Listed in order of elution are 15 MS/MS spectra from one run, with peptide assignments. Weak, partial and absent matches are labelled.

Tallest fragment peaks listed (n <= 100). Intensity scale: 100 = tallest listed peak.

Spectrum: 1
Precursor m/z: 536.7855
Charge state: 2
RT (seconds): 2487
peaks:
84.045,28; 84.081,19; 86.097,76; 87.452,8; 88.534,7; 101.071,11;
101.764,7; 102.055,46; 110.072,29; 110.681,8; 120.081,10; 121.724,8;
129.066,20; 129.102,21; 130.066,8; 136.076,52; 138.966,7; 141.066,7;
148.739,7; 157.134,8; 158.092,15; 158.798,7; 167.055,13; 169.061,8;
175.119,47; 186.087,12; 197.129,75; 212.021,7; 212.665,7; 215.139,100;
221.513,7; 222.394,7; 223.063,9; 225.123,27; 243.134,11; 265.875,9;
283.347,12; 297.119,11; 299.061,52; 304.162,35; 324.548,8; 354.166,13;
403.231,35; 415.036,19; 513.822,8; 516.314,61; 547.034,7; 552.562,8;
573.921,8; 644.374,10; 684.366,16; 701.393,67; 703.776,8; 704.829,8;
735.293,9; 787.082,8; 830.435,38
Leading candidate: ELEGQLVER (prob. 0.99)
Modified residues: none; Formula: C45H77N13O17; Residues the ladder does not order: E1-L2
Fragment ions: immonium E-18 (84.05), immonium L/I (86.10), immonium Q (101.07), a1 (102.06), y1-17 (158.09), y1 (175.12), internal GQ (186.09), a2 (215.14), b2-18 (225.12), b2 (243.13), y2 (304.16), b3-18 (354.17), y3 (403.23), y4 (516.31), y5 (644.37), y6-17 (684.37), y6 (701.39), y7 (830.44)

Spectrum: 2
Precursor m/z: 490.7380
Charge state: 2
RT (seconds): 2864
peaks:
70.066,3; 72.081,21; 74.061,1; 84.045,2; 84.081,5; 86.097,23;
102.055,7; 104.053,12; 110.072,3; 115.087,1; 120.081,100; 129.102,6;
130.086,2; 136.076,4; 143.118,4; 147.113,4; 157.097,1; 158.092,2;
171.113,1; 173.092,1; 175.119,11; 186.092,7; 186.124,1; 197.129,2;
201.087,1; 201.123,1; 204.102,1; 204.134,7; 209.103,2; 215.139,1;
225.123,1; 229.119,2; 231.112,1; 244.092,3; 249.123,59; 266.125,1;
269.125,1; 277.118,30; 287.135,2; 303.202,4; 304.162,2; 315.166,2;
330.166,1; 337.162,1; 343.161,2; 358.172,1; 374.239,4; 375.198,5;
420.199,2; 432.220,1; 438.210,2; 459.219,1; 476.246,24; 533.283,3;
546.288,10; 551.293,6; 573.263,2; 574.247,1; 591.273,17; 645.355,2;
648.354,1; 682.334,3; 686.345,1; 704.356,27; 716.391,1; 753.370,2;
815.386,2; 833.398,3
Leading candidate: FELDTAER (prob. 0.99)
Modified residues: none; Formula: C42H65N11O16; Residues the ladder does not order: none
Fragment ions: immonium T (74.06), immonium E-18 (84.05), immonium L/I (86.10), immonium E (102.06), immonium F (120.08), y1-17 (158.09), internal TA (173.09), y1 (175.12), internal AE (201.09), internal LD-28 (201.12), internal LD (229.12), a2 (249.12), b2 (277.12), y2-17 (287.14), y2 (304.16), internal LDT (330.17), y3-17 (358.17), y3 (375.20), y4-17 (459.22), y4 (476.25), y5-18 (573.26), y5-17 (574.25), y5 (591.27), y6-18 (686.35), y6 (704.36), y7-18 (815.39), y7 (833.40)
Apparently also in the isolation window: AHGATIMAAVGDAVGK (3+, m/z 490.26): y1 (147.11), y2 (204.13), b2 (209.10), b3 (266.13), y3 (303.20), b4 (337.16), y4 (374.24), b5 (438.21), y6 (546.29), b6 (551.29), y7 (645.36), b7 (682.33), y8 (716.39), b8 (753.37)

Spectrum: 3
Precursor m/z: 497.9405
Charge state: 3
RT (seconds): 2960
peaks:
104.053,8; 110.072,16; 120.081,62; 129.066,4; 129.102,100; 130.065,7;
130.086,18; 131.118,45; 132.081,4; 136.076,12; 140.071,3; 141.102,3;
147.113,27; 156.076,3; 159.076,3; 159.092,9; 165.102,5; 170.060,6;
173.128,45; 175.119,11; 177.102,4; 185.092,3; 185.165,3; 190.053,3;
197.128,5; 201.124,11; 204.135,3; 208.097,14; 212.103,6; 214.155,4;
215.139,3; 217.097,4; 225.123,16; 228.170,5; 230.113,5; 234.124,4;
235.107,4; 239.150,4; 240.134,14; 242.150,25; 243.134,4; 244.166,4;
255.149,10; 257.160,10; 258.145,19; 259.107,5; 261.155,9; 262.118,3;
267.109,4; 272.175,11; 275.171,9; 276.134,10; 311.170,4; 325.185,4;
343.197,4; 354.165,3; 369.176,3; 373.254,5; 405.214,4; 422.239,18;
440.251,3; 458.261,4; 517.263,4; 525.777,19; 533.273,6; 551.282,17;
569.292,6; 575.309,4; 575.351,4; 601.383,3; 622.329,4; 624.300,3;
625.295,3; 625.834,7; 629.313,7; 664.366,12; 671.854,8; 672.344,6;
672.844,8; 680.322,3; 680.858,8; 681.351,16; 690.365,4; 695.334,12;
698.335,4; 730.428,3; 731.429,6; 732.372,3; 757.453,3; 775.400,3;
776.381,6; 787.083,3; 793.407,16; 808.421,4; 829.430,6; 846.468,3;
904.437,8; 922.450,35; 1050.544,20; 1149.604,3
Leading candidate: LQTVKEELEFQK (prob. 0.99)
Modified residues: none; Formula: C67H110N16O22; Residues the ladder does not order: L1-Q2
Fragment ions: immonium F (120.08), y1-18 (129.10), y1-17 (130.09), y1 (147.11), internal TV-28 (173.13), internal TV (201.12), internal QT-18 (212.10), a2 (214.16), internal EL-28 (215.14), b2-17 (225.12), internal VK (228.17), internal QT (230.11), b2 (242.15), internal EL (243.13), y2-18 (257.16), y2-17 (258.15), y2 (275.17), internal FQ (276.13), b3-18 (325.19), b3 (343.20), y3-17 (405.21), y3 (422.24), internal TVKE (458.26), y8-17^2 (517.26), y8^2 (525.78), y4-18 (533.27), y4 (551.28), y9^2 (575.31), y10^2 (625.83), y5 (664.37), y11-18^2 (680.86), y11-17^2 (681.35), y6-18 (775.40), y6-17 (776.38), y6 (793.41), y7-18 (904.44), y7 (922.45), y8 (1050.54), y9 (1149.60)

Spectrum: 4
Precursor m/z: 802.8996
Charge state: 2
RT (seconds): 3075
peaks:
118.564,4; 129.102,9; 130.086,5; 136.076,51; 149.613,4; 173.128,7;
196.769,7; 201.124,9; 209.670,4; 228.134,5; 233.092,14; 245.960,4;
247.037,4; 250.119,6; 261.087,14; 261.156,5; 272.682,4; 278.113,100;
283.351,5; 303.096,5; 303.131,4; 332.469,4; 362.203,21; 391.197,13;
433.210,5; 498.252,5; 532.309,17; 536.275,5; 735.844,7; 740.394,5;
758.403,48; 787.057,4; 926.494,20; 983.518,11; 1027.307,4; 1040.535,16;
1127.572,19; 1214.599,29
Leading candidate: not identified

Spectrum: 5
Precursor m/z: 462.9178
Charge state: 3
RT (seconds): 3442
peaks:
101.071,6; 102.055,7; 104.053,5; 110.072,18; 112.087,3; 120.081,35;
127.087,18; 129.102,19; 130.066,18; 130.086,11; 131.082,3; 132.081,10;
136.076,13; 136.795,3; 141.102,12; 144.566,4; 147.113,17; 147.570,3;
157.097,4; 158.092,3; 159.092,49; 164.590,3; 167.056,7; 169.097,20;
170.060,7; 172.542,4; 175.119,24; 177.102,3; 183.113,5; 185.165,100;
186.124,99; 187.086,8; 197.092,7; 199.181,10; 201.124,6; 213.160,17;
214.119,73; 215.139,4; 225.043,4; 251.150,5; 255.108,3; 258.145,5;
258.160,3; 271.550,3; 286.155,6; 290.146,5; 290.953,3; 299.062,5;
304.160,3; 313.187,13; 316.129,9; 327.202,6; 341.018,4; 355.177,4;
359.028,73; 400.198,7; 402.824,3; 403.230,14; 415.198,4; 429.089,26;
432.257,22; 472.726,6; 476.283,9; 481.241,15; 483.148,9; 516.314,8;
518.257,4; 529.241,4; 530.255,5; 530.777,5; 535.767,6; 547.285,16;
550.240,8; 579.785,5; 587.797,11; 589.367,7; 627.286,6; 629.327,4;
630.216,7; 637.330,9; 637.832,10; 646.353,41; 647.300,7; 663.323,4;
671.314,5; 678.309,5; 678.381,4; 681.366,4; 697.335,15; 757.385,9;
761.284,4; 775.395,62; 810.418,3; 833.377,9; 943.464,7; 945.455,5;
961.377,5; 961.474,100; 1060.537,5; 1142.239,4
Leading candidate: IVNVWEVDREK (prob. 0.99)
Modified residues: none; Formula: C62H99N17O19; Residues the ladder does not order: R9-E10
Fragment ions: immonium E (102.06), immonium R-17 (112.09), y1-18 (129.10), y1-17 (130.09), y1 (147.11), immonium W (159.09), a2 (185.17), internal VN-28 (186.12), b2 (213.16), internal VN (214.12), y2-18 (258.15), internal VW-28 (258.16), internal VW (286.16), internal VNV (313.19), internal WE (316.13), b3 (327.20), internal NVW (400.20), internal VWE (415.20), y3 (432.26), y7-17^2 (472.73), y7^2 (481.24), internal NVWE (529.24), y4-17 (530.26), y8^2 (530.78), y4 (547.29), y9^2 (587.80), y5-17 (629.33), y10^2 (637.33), y10^2 M+1 (637.83), y5 (646.35), y6-18 (757.39), y6 (775.40), y7-18 (943.46), y7 (961.47), y8 (1060.54)

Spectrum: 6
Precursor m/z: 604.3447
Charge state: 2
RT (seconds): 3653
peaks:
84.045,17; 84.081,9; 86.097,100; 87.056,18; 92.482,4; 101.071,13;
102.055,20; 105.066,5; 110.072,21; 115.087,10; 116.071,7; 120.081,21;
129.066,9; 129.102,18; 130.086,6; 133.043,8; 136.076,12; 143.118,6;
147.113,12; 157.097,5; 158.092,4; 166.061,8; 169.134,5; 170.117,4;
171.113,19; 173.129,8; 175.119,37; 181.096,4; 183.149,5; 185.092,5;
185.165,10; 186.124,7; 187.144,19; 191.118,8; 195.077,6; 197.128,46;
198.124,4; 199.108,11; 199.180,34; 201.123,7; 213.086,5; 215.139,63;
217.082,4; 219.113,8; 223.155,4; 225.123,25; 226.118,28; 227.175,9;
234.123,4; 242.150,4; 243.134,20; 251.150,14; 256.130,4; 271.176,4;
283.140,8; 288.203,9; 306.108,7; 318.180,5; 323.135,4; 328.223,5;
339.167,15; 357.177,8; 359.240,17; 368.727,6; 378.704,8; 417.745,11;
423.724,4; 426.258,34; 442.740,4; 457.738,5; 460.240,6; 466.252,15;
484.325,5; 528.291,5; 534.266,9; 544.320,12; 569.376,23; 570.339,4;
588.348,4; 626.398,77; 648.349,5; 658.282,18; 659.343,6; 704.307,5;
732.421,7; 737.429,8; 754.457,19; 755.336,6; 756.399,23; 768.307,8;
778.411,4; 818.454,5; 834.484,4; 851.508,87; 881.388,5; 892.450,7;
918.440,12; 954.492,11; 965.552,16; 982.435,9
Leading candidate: unassigned

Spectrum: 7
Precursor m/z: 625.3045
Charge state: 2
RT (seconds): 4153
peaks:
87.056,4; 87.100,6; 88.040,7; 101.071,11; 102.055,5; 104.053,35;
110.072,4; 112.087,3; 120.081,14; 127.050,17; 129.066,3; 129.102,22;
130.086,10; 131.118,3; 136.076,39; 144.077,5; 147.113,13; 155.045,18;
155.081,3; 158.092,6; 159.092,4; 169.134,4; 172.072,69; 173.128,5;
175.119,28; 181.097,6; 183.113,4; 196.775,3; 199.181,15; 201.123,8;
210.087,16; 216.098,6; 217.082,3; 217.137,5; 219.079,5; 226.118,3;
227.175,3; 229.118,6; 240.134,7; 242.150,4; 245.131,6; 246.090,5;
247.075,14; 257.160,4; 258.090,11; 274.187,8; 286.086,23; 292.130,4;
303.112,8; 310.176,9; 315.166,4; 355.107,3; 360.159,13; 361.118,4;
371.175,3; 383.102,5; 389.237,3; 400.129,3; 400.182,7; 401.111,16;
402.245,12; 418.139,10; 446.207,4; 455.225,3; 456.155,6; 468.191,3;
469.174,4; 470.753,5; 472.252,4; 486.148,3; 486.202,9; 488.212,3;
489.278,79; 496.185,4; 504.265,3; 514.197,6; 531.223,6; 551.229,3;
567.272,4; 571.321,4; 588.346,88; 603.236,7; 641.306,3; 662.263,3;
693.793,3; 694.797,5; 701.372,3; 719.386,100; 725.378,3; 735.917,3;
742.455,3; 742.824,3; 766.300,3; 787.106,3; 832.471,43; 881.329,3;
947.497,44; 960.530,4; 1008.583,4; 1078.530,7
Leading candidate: GNMDLMVSQVR (prob. 0.99)
Modified residues: none; Formula: C50H88N16O17S2; Residues the ladder does not order: G1-N2
Fragment ions: immonium N (87.06), immonium D (88.04), immonium Q (101.07), immonium M (104.05), immonium R-17 (112.09), a2 (144.08), b2-17 (155.05), y1-17 (158.09), b2 (172.07), y1 (175.12), internal DL-28 (201.12), internal SQ (216.10), internal LM-28 (217.14), internal MD-28 (219.08), internal DL (229.12), internal LM (245.13), internal NM (246.09), internal MD (247.08), y2-17 (257.16), y2 (274.19), b3-17 (286.09), b3 (303.11), internal VSQ (315.17), internal MDL (360.16), internal NMD (361.12), b4-18 (400.13), b4-17 (401.11), y3 (402.25), b4 (418.14), internal MVSQ (446.21), y4-17 (472.25), y4 (489.28), b5-17 (514.20), b5 (531.22), y5-17 (571.32), y5 (588.35), b6 (662.26), y6-18 (701.37), y6 (719.39), y7 (832.47), y8 (947.50), y9 (1078.53)

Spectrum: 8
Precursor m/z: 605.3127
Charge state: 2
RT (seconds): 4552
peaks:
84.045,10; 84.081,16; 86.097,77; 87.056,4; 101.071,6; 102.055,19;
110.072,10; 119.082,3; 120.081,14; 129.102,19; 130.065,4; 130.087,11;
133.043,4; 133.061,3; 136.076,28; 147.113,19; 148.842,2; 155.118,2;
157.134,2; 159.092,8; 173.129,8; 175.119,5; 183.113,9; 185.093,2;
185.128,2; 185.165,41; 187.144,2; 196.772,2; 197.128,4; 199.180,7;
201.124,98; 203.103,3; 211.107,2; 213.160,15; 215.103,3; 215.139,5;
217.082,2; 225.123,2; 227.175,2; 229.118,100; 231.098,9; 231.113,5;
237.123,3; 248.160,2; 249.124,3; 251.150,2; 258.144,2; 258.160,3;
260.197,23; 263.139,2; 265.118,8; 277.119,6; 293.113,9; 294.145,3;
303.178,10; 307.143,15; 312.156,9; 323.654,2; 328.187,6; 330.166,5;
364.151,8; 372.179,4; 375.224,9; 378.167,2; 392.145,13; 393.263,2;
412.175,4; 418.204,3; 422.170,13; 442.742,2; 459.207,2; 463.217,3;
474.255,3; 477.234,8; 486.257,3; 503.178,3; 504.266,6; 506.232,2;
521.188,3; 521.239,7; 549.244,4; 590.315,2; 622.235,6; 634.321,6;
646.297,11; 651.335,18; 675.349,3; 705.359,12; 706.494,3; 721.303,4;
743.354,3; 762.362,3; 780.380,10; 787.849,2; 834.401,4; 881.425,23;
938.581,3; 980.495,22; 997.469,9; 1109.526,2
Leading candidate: LVYEALVDC[+57.0215]K (prob. 0.99)
Modified residues: carbamidomethylation on C9; Formula: C54H88N12O17S; Residues the ladder does not order: L1-V2
Fragment ions: immonium E-18 (84.05), immonium K-17 (84.08), immonium L/I (86.10), immonium E (102.06), y1-18 (129.10), y1-17 (130.09), immonium C(cam) (133.04), immonium Y (136.08), y1 (147.11), a2 (185.17), b2 (213.16), y2 (307.14), internal YEA (364.15), y3 (422.17), internal VYEA (463.22), internal YEAL (477.23), y4 (521.24), y5 (634.32), y6 (705.36), y7 (834.40), y8 (997.47)
Apparently also in the isolation window: VEVTEFEDIK (2+, m/z 604.81): b2 (229.12), y2 (260.20), b3 (328.19), y3 (375.22), y4 (504.27), y5 (651.34), y6 (780.38), y7 (881.43), y8 (980.50)

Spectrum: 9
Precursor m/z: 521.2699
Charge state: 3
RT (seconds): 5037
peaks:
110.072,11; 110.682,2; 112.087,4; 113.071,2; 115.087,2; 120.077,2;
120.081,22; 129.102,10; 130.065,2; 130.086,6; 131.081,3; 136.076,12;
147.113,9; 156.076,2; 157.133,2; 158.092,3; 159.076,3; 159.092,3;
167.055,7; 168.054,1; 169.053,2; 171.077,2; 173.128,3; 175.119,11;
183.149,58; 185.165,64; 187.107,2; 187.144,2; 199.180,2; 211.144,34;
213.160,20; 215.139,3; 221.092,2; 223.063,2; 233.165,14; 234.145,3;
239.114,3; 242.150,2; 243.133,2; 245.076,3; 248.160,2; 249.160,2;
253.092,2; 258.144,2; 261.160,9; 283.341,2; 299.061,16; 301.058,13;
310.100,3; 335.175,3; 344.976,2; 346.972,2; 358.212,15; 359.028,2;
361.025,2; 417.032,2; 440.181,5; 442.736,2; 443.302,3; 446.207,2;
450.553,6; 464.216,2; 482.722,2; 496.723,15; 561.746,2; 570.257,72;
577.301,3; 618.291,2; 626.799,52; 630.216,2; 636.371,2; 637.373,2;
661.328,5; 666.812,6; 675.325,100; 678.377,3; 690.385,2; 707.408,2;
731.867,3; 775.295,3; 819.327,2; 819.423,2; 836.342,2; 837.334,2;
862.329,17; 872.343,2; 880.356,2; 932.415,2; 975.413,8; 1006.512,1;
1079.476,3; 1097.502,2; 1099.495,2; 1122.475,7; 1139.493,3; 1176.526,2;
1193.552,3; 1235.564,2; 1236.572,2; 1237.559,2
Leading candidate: VILAC[+57.0215]RDMDRANK (prob. 0.40)
Fragment ions: immonium R-17 (112.09), y1-18 (129.10), y1-17 (130.09), y2^2 (131.08), y1 (147.11), a2 (185.17), b2 (213.16), y2 (261.16), y11^3 (450.55), y11-17^2 (666.81), y11^2 (675.33), y12^2 (731.87), y10 (1236.57)

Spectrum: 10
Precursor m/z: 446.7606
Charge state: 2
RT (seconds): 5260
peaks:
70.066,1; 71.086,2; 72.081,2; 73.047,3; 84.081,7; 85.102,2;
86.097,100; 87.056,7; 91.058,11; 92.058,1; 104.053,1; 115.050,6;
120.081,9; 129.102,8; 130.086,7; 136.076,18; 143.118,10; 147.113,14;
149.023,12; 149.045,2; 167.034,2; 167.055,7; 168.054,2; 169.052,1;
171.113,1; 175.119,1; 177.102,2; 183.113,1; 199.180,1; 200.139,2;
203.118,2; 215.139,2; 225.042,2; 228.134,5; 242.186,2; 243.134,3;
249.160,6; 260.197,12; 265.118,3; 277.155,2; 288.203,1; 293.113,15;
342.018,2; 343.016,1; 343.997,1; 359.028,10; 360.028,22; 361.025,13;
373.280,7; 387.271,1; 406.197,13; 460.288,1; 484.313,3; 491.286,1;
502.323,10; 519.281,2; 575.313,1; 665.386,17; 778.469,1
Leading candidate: GGLYELLK (prob. 0.99)
Modified residues: none; Formula: C42H69N9O12; Residues the ladder does not order: none
Fragment ions: immonium K-17 (84.08), immonium L/I (86.10), a2 (87.06), b2 (115.05), y1-18 (129.10), y1-17 (130.09), immonium Y (136.08), internal GL-28 (143.12), y1 (147.11), internal GL (171.11), a3 (200.14), internal EL-28 (215.14), b3 (228.13), y2-18 (242.19), internal EL (243.13), internal LY-28 (249.16), y2 (260.20), internal YE-28 (265.12), internal LY (277.16), internal YE (293.11), y3 (373.28), internal LYE (406.20), y4-18 (484.31), y4 (502.32), internal LYEL (519.28), y5 (665.39), y6 (778.47)

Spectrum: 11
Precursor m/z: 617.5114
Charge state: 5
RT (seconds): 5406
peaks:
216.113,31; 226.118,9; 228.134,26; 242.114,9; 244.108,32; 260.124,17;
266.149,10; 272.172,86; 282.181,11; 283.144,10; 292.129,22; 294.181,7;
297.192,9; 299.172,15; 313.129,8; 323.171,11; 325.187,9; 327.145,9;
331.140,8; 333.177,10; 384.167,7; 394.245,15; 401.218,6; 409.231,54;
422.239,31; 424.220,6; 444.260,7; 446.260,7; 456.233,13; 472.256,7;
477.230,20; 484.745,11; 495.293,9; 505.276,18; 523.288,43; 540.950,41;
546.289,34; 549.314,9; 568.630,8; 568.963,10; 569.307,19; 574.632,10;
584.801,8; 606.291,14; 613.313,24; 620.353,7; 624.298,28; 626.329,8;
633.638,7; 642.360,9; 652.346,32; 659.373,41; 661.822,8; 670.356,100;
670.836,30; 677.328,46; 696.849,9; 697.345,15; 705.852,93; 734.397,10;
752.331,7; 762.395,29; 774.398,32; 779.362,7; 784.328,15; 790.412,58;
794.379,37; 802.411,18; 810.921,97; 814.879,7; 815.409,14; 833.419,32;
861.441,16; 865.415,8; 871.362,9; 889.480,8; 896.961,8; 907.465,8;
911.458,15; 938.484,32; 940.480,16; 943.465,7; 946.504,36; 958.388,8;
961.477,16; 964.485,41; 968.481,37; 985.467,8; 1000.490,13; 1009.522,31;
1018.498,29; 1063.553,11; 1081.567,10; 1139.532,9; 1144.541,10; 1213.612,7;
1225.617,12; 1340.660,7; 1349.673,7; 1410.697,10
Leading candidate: no reliable match

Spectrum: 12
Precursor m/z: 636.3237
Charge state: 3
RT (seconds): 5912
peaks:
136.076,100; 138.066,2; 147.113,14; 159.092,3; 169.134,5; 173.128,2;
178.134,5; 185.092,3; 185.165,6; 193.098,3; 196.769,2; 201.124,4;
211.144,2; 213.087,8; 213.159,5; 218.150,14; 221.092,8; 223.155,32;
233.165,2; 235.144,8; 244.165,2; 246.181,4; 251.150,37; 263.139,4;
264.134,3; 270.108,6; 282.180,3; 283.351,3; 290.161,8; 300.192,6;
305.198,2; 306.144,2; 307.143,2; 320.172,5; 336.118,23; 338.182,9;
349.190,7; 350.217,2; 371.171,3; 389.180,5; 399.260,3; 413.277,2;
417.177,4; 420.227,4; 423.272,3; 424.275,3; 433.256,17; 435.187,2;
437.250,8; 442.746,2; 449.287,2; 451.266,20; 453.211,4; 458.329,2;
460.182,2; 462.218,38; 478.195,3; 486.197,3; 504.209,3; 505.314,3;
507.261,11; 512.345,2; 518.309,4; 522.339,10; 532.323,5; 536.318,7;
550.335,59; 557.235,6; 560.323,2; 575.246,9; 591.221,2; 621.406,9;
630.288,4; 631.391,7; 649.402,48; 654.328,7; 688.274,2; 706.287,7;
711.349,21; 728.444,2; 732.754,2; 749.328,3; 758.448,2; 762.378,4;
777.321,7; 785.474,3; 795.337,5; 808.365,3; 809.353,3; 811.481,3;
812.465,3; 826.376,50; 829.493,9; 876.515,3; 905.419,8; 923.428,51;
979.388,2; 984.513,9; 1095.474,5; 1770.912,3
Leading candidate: unassigned

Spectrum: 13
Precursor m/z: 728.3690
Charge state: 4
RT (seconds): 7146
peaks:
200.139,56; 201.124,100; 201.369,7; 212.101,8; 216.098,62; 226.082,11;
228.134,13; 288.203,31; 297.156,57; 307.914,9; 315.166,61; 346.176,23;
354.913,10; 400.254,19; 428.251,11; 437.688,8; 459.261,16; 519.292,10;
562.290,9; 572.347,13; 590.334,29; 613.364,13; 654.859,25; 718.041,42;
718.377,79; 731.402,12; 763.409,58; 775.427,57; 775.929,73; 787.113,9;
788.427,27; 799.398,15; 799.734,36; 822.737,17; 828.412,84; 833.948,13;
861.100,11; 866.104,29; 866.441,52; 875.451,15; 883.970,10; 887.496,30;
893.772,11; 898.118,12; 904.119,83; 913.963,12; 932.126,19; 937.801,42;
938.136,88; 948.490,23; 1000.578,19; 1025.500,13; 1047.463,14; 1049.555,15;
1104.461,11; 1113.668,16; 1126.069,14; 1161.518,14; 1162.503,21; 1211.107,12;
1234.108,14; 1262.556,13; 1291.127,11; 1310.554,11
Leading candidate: not identified

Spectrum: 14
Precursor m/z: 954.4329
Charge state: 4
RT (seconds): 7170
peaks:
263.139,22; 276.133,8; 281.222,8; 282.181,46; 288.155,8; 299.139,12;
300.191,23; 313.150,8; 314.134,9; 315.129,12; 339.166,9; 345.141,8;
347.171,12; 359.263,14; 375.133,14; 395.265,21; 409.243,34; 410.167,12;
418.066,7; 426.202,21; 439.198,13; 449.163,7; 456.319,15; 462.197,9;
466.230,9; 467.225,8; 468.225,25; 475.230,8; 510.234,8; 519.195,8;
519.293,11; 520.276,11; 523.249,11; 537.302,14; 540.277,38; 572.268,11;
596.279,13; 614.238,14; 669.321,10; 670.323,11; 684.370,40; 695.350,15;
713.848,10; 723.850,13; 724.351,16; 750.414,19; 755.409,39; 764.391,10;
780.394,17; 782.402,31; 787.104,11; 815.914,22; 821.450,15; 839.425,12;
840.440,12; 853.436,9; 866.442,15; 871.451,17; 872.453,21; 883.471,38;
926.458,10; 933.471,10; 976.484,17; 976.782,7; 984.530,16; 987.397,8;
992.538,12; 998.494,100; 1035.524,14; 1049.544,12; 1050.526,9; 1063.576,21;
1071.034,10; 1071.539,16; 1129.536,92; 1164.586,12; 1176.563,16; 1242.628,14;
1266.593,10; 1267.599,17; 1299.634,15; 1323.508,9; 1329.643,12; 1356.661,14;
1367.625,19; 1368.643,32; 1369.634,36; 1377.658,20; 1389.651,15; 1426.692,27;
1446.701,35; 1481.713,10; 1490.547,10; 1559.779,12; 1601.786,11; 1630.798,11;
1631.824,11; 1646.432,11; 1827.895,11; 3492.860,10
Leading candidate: unassigned

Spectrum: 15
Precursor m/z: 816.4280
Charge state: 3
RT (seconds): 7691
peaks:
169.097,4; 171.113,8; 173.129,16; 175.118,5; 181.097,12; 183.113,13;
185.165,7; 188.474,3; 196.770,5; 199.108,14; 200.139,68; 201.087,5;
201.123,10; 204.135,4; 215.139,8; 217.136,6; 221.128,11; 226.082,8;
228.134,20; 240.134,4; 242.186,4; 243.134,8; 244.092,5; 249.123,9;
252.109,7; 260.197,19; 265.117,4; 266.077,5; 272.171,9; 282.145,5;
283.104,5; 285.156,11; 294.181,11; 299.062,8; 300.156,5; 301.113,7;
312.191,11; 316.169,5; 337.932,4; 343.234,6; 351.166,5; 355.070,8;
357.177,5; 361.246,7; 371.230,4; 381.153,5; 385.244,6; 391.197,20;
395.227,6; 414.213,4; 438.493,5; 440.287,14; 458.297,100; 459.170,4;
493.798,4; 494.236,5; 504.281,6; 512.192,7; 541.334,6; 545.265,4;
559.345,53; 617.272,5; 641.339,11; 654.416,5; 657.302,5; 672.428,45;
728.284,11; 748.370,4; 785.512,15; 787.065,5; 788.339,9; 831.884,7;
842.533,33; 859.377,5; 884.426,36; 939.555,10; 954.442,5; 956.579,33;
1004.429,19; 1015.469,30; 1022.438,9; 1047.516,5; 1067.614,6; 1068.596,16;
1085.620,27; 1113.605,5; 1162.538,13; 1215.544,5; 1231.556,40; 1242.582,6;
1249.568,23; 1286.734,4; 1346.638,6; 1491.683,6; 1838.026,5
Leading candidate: no confident match

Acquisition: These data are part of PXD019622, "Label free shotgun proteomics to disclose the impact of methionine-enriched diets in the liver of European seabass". Organism: Dicentrarchus labrax. The sample: material: liver; time: 85 days of feeding. The proteins were cleaved with trypsin. Spectra were acquired on Q Exactive.